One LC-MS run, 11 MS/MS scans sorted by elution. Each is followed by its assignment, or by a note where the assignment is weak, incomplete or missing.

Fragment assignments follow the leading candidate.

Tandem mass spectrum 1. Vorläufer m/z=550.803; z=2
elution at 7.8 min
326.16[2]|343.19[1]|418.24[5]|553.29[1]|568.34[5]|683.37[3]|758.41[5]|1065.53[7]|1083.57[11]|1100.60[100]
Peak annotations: y4 at 418.24, y7 +PKN(deam) at 758.41, b2 +WR at 343.19, b4 +PK at 568.34, b5 +N(deam) at 683.37, b2-NH3 at 326.16, p at 1100.60
Proposed sequence: WRPKN(deam)SVGR
Certainty: 0.75
Close rivals: none close

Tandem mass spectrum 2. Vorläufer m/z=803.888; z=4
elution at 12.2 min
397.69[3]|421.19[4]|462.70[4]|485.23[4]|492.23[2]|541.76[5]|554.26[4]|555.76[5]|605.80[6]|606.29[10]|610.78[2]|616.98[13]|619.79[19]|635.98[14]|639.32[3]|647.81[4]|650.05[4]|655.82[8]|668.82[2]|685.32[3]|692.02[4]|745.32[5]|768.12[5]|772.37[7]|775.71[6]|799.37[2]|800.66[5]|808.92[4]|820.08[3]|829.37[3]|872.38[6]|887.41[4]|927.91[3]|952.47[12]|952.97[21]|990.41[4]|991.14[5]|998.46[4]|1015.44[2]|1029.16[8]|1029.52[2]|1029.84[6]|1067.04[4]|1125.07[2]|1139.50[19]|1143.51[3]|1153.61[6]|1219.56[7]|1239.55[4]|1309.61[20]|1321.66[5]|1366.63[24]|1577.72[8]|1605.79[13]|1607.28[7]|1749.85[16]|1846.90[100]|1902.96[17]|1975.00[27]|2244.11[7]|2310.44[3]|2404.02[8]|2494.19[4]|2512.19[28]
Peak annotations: y11 at 1153.61, y12 2+ +G at 605.80, y19 at 1749.85, y20 +P at 1846.90, y21 2+ +G at 952.47, y22 +A at 1975.00, y23 3+ +V at 692.02, y25 +P(ox)G at 2244.11, y33 3+ at 991.14, b9 at 799.37, b13 at 1139.50, b14 2+ +V at 619.79, b15 +A at 1309.61, b16 +G at 1366.63, b27 2+ at 1143.51, b14-H2O 2+ at 610.78
Proposed sequence: GAP(ox)GEKGEGGP(ox)P(ox)GVAGPP(ox)GGSGPAGP(ox)P(ox)GPQGVKGER
Certainty: 0.15
Close rivals: GAP(ox)GEKGEGGP(ox)P(ox)GVAGPP(ox)GGSGPAGPP(ox)GP(ox)QGVKGER (0.15)

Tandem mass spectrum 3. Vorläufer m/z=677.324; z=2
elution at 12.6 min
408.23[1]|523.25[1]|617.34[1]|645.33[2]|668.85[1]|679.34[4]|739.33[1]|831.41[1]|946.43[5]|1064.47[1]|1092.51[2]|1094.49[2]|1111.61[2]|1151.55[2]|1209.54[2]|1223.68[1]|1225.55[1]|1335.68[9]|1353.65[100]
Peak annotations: y3 +FNK at 408.23, y4 +N(deam) at 523.25, b5 at 645.33, b7 +GE at 831.41, b8 +N(deam) at 946.43, a5 at 617.34, p at 1353.65
Proposed sequence: RVEPYGEN(deam)FNK
Certainty: 0.60
Close rivals: RVEPYGENFN(deam)K (0.05)

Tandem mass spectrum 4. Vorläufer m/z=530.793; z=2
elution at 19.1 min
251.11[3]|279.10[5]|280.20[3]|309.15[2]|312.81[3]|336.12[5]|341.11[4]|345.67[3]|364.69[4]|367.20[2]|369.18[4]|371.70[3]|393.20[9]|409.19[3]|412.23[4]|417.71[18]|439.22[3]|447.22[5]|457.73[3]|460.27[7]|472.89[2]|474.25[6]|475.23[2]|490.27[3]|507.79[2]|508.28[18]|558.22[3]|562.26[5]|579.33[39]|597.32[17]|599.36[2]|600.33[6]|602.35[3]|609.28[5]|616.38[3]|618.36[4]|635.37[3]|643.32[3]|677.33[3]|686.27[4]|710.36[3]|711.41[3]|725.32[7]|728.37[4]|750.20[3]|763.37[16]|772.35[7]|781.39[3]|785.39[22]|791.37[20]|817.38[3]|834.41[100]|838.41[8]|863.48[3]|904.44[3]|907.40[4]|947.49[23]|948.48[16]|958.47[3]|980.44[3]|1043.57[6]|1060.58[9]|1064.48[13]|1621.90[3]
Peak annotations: y4 at 508.28, y5 +A at 579.33, y7 +S(-h2o)D at 763.37, y8 +A at 834.41, y8 2+ at 417.71, y9 +L at 947.49, y9 2+ at 474.25, y6-NH3 at 677.33, y8-NH3 at 817.38, y8-NH3 2+ at 409.19, b3-H2O at 280.20, p at 1060.58, int LAS(-h2o)D at 369.18
Proposed sequence: LLAS(-h2o)DAGLYR
Certainty: 0.55
Close rivals: LLASD(-h2o)AGLYR (0.30)

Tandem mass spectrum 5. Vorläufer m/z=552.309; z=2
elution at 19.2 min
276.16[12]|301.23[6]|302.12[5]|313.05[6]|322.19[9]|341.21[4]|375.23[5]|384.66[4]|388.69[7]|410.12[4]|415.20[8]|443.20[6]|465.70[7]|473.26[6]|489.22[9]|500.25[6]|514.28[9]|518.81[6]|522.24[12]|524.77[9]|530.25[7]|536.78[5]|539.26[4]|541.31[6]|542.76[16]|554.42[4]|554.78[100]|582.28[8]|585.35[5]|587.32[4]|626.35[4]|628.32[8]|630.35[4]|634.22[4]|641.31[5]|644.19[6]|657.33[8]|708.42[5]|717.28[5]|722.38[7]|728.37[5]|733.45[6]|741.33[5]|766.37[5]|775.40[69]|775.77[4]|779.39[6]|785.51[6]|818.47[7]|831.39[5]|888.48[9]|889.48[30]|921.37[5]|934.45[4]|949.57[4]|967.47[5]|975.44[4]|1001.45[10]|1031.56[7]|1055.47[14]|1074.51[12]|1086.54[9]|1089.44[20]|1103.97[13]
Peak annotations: y2 +EK at 276.16, y3 +V at 375.23, y6 +WDV at 775.40, y7 +I at 888.48, a3 at 301.23
Proposed sequence: SKIWDVVEK
Certainty: 0.95
Close rivals: none close
Molecular formula: C51H82N12O15; Bonds covered: 4 of 8; Cleavage: one end was not made by the enzyme

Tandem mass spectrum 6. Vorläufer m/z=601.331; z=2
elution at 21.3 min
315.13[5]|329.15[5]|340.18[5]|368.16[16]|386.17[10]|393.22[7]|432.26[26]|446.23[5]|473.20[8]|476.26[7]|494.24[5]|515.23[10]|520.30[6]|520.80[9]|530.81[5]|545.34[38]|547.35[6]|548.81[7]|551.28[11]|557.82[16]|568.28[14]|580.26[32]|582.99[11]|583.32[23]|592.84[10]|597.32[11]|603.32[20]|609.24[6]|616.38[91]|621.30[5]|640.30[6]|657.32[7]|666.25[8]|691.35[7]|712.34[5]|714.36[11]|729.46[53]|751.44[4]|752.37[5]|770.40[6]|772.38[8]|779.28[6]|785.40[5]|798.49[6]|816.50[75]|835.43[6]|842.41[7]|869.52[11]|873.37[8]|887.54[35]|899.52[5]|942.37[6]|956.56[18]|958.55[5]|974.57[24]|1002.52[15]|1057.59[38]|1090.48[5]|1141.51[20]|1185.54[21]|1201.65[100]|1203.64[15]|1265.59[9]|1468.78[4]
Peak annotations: y4 at 432.26, y5 +I at 545.34, y6 +A at 616.38, y7 +L at 729.46, y8 +S at 816.50, y9 +A at 887.54, y10 +S at 974.57, y11 +T(-h2o) at 1057.59, y12 2+ +G at 557.82, b4 at 315.13, b5 +A at 386.17, b6 +S at 473.20, b8 +LA at 657.32, b9 +I at 770.40, y8-H2O at 798.49, y9-H2O at 869.52, y10-H2O at 956.56, y11-H2O 2+ at 520.30, y11-NH3 2+ at 520.80, y12-H2O 2+ at 548.81, b5-H2O at 368.16, b7-H2O at 568.28
Proposed sequence: SGT(-h2o)SASLAISGLR
Certainty: 0.65
Close rivals: SGTS(-h2o)ASLAISGLR (0.15); S(-h2o)GTSASLAISGLR (0.10)

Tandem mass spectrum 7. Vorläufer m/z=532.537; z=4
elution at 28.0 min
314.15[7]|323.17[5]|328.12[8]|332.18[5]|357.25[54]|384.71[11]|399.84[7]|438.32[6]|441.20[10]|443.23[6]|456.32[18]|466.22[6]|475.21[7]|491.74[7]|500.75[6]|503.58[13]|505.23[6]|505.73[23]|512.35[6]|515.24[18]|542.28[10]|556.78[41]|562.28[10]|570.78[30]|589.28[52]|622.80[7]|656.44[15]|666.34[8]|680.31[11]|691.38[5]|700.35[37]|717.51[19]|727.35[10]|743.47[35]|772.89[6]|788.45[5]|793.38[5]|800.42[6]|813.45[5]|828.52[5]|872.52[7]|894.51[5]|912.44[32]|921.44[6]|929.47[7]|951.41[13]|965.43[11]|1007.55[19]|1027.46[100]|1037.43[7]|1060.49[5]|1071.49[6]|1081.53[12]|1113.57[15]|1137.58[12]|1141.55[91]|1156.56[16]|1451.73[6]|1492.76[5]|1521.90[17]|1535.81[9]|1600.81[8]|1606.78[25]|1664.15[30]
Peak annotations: y3 +PLK at 357.25, y4 +V at 456.32, y6 +TV at 656.44, y7 +S at 743.47, b4 at 475.21, b6 +PK at 700.35, b8 +PD at 912.44, b9 +D at 1027.46, b10 2+ +L at 570.78, y8-H2O at 872.52, b9-H2O 2+ at 505.23, b9-NH3 2+ at 505.73, b13-H2O 2+ at 727.35, int PDD at 328.12, int PDDL at 441.20, int PKPDDL at 666.34
Proposed sequence: GRTC(cam)PKPDDLPFSTVVPLK
Certainty: 0.99
Close rivals: none close
Molecular formula: C95H155N25O28S; Bonds covered: 9 of 18; Cleavage: one end was not made by the enzyme

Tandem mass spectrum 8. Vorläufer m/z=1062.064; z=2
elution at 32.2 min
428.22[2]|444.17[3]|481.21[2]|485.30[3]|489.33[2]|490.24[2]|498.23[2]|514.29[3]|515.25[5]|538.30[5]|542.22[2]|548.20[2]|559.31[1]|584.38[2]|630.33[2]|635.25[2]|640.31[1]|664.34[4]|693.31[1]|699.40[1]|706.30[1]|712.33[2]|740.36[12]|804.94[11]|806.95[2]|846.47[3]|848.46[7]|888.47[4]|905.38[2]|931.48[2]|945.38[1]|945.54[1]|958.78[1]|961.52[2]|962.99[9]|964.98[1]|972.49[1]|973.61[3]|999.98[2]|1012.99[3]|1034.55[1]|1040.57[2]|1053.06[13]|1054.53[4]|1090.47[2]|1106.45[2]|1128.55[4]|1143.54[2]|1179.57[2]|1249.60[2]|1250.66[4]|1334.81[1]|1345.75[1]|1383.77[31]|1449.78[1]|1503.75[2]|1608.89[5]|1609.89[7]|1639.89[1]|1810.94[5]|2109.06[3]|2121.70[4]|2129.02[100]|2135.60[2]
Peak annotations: y4 at 485.30, y5 +V at 584.38, y6 +D at 699.40, y7 +F at 846.47, y8 +V at 945.54, y12 at 1383.77, y14 +PQ at 1608.89, y14 2+ at 804.94, y15 2+ +S at 848.46, y16 +N(deam) at 1810.94, y17 2+ +N at 962.99, b4 at 428.22, b5 +S at 515.25, b7 +PQ at 740.36, y9-NH3 2+ at 514.29, b5-NH3 at 498.23, p-H2O 2+ at 1053.06, int PQNVV at 538.30, int PQPQNV at 664.34, y14 isotope at 1609.89
Proposed sequence: VVNN(deam)SPQPQNVVFDVQIPK
Certainty: 0.85
Close rivals: VVN(deam)NSPQPQNVVFDVQIPK (0.10)
Molecular formula: C95H151N25O30; Bonds covered: 10 of 18

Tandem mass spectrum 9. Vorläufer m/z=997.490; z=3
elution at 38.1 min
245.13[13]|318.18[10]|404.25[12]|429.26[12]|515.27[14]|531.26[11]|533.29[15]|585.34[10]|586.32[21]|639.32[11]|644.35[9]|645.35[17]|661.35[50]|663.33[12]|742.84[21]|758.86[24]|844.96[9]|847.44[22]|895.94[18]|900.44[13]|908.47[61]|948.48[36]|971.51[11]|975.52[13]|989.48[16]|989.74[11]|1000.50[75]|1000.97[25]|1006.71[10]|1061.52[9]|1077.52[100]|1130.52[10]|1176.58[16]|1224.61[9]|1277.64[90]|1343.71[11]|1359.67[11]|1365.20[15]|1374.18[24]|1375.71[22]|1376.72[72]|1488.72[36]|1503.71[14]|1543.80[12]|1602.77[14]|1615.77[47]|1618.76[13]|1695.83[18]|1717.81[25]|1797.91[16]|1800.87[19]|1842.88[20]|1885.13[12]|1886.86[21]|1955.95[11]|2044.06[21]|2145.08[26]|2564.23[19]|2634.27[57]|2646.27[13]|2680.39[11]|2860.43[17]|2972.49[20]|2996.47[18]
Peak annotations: nothing assigned
Proposed sequence: unassigned

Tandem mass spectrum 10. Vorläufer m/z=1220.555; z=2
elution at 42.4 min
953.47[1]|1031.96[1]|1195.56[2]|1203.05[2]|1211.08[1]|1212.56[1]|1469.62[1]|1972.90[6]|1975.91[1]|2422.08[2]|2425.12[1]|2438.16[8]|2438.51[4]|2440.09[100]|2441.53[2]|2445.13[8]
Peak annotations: y10 at 1195.56, y12 +C(cam)N at 1469.62, b8-H2O at 953.47, p at 2440.09
Proposed sequence: FSTMPFLFC(cam)NINN(deam)VC(cam)NFASR
Certainty: 0.15
Close rivals: FSTMPFLFC(cam)NINNVC(cam)N(deam)FASR (0.15); FSTMPFLFC(cam)NIN(deam)NVC(cam)NFASR (0.10); FSTMPFLFC(cam)NINNVC(cam)NFASR via the M+1 peak (0.10)

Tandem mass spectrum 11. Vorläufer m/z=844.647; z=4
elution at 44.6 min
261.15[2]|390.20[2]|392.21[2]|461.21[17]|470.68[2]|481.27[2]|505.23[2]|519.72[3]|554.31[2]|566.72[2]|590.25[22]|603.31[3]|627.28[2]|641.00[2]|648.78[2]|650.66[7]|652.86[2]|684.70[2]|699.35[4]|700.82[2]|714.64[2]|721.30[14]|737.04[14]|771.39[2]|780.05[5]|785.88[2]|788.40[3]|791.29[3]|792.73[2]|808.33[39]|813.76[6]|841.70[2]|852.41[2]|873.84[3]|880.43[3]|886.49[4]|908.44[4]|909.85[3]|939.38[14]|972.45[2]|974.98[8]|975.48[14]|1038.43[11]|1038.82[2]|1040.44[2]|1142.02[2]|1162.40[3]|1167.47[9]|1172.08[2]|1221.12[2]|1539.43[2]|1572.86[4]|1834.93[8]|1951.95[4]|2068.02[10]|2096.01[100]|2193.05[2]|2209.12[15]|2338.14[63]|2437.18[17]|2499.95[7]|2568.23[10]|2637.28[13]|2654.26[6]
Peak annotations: y4 at 461.21, y5 +E at 590.25, y6 +M at 721.30, y7 +S at 808.33, y8 +M at 939.38, y9 +V at 1038.43, y9 2+ at 519.72, y10 +E at 1167.47, b8 2+ at 481.27, b16 at 1834.93, b17 2+ +N at 974.98, b18 +F at 2096.01, b18 3+ at 699.35, b19 +L at 2209.12, b19 3+ at 737.04, b20 +E at 2338.14, b20 3+ at 780.05, b21 +V at 2437.18, b22 +M at 2568.23, b25 3+ +SME at 972.45, y7-NH3 at 791.29, b5-NH3 at 554.31, b11-NH3 2+ at 603.31, b23-H2O at 2637.28, a18 at 2068.02, int FLE at 390.20, b17 2+ isotope at 975.48
Proposed sequence: GRFPLYNLGFGHNVDFNFLEVMSMENN(deam)GR
Certainty: 0.75
Close rivals: GRFPLYNLGFGHNVDFNFLEVMSMEN(deam)NGR (0.15)

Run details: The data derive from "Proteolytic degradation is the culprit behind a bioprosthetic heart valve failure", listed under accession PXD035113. The specimen is from Homo sapiens. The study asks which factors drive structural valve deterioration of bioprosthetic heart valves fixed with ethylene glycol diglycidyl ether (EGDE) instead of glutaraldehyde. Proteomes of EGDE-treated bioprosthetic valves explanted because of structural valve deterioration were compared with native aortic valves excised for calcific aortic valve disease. Proteolytic enzyme: trypsin. Mass spectrometer: maXis.